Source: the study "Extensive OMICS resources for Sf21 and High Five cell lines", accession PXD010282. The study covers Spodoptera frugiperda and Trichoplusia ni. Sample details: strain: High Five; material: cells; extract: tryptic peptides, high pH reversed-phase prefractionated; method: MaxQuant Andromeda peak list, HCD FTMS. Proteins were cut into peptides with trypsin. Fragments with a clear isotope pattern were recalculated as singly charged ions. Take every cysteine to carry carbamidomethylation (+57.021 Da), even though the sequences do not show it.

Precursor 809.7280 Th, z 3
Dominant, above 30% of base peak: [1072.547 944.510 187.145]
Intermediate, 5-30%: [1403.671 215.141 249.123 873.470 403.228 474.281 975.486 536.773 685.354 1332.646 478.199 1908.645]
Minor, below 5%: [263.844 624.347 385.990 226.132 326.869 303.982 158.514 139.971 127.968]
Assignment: TNEETEGPPVSTIPGTVEDWLR (prob. 0.60); something unlisted (prob. 0.40)
Peak identities:
187.145 → int. TI-CO
215.141 → int. TI
474.281 → y3
536.773 → y9 2+
975.486 → y8
1072.547 → y9